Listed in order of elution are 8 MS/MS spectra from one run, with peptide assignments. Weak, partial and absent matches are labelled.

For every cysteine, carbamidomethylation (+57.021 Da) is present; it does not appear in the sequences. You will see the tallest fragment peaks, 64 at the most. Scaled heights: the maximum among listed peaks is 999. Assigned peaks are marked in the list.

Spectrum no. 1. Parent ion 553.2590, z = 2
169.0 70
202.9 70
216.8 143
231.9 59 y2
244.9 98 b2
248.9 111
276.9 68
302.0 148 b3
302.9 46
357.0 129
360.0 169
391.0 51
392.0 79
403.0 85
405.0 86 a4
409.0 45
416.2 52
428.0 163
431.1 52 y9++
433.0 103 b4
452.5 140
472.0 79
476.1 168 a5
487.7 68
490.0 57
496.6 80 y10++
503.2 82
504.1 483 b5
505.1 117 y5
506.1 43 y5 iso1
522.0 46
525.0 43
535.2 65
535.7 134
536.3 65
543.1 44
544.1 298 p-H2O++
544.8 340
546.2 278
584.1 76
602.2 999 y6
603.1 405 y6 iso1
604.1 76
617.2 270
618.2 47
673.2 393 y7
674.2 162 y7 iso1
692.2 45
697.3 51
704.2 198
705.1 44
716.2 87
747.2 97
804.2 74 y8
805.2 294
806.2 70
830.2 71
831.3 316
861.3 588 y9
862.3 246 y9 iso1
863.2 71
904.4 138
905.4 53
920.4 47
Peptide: LMGMAPTGN[Deamidated]GR
Conf.: very likely
Alternatives: n/a
Bond coverage: 7 of 10
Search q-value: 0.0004
Neutral mass: 1104.503 Da

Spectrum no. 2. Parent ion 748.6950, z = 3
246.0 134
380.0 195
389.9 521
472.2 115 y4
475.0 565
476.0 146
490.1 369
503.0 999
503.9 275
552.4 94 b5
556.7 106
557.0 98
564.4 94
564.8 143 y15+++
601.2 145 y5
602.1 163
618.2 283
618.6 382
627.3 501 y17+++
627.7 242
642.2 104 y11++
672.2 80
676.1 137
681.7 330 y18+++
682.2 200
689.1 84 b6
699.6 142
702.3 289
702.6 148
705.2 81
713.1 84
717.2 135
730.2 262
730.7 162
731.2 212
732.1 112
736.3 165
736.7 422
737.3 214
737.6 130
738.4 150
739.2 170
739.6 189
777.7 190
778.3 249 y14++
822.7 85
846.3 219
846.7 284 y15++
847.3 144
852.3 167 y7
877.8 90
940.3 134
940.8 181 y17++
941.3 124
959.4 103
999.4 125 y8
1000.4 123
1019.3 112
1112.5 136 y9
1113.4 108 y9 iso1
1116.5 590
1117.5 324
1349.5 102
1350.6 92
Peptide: EAYGMHASNGILFNHESPLR selected as M+1
Conf.: very likely
Alternatives: n/a
Bond coverage: 10 of 19
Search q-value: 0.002
Neutral mass: 2243.063 Da (M+1 peak)

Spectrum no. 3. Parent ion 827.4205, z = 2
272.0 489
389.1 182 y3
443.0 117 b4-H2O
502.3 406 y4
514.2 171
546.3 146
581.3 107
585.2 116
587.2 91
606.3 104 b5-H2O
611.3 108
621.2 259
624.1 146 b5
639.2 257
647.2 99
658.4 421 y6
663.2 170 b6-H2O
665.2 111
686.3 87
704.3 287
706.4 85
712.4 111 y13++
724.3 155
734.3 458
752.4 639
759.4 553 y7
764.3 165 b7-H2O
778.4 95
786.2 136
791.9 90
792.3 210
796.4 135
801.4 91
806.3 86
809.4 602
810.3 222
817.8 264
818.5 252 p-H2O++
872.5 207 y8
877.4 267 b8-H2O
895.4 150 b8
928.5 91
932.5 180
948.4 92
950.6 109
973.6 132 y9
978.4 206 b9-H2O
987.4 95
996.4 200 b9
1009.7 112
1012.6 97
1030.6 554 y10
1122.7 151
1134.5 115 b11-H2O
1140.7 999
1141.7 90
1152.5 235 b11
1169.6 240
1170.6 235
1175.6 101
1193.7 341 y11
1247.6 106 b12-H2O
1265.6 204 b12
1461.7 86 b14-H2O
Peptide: N[Deamidated]DTEYGTLTGVITLR
Conf.: near certain
Alternatives: n/a
Bond coverage: 9 of 14
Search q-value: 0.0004
Neutral mass: 1652.826 Da

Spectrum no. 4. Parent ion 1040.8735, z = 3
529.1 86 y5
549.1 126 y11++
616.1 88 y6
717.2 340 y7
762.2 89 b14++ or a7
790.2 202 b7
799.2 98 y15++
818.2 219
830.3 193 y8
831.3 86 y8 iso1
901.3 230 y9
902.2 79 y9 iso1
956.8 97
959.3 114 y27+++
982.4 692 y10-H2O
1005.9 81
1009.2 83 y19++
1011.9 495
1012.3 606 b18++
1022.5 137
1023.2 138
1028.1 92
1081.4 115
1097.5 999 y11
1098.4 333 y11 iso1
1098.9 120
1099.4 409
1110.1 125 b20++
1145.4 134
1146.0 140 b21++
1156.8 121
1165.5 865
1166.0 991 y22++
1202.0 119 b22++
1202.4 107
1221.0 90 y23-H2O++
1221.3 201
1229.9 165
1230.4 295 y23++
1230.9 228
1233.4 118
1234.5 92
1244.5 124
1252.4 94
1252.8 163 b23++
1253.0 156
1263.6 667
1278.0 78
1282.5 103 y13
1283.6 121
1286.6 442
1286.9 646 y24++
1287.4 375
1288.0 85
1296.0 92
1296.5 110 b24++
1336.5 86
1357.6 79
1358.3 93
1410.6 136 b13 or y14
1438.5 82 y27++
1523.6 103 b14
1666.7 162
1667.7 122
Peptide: MLFGVLEPTDGHILWQGQPVAITSPGEAR selected as M+1
Conf.: near certain
Alternatives: n/a
Bond coverage: 13 of 28
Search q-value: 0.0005
Neutral mass: 3119.599 Da (M+1 peak)

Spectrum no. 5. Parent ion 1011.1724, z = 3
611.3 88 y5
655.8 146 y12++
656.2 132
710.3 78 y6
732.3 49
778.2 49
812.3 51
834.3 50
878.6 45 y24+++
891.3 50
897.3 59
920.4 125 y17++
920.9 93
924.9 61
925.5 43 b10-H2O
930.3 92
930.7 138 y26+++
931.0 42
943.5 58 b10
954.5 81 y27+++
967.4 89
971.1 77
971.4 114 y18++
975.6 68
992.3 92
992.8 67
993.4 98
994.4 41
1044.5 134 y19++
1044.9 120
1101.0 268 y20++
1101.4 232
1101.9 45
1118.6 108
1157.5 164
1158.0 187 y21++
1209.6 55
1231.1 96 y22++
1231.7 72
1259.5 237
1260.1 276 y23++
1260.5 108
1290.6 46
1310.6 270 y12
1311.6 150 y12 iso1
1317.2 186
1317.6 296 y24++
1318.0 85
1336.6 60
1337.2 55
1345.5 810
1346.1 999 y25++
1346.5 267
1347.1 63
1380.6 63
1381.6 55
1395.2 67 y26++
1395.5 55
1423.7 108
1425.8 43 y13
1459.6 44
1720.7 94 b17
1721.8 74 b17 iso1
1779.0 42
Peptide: LGAVGN[Deamidated]GFILFTGDEIDPSSDTIVELHGR selected as M+1
Conf.: very likely
Alternatives: n/a
Bond coverage: 15 of 28
Neutral mass: 3030.495 Da (M+1 peak)

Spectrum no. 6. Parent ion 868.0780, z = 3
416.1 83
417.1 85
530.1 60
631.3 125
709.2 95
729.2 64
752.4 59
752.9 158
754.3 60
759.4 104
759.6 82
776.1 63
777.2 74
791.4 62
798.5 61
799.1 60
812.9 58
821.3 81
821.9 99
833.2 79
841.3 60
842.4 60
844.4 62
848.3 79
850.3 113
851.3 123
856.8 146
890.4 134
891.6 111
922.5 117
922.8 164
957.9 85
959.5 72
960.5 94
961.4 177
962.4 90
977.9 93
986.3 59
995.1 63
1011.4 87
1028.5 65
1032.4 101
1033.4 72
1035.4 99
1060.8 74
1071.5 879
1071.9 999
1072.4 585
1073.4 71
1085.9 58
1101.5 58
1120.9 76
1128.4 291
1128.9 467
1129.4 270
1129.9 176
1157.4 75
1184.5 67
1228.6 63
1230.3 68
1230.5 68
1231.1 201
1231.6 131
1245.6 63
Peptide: unknown
Neutral mass: 2601.212 Da

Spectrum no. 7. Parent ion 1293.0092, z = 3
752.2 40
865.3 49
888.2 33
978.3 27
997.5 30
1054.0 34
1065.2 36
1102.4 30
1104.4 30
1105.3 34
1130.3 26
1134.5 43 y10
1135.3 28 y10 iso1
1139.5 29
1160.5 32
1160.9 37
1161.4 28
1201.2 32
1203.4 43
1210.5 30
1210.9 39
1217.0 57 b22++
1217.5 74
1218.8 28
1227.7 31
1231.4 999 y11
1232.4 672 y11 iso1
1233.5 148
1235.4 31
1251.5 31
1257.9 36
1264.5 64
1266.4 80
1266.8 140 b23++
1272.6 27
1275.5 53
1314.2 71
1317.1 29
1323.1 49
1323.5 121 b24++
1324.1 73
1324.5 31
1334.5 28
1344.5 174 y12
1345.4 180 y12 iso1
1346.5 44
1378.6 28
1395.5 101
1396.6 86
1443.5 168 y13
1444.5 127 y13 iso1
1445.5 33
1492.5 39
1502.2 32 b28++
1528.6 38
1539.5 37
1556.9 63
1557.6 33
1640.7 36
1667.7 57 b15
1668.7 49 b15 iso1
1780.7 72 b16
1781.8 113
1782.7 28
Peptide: ISGKPPVTIWQTETEIPDVDLIVIPGGFSYGDYLR selected as M+1
Conf.: very likely
Alternatives: n/a
Bond coverage: 7 of 34
Neutral mass: 3876.006 Da (M+1 peak)

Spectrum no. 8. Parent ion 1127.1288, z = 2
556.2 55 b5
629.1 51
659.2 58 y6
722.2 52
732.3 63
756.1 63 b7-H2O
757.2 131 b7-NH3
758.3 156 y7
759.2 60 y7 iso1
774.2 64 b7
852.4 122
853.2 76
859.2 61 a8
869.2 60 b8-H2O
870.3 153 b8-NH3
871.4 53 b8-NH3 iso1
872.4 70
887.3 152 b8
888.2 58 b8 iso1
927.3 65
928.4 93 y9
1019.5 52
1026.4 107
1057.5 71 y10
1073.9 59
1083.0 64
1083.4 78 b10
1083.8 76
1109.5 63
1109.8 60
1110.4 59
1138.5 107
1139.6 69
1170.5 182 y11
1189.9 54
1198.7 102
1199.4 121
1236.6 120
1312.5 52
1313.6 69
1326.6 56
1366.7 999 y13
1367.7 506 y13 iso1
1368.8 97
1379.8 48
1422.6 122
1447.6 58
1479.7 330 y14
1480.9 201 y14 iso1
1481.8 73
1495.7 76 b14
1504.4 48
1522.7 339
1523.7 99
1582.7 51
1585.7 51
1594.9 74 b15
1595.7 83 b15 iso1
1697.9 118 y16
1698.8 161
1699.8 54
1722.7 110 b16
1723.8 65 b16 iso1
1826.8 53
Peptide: LSNLQSMLPVLEAVVQSSKPL
Conf.: very likely
Alternatives: n/a
Bond coverage: 9 of 20
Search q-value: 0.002
Neutral mass: 2252.243 Da

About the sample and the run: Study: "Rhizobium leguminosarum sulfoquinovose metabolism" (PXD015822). The sample analysed here came from Rhizobium cf. leguminosarum. Experimental condition: material: whole cell lysate; treatment: sulfoquinovose. The proteins underwent trypsin digestion. Instrument and fragmentation method: LTQ Orbitrap Elite, CID. MS2 resolution: low (0.5 m/z tolerance).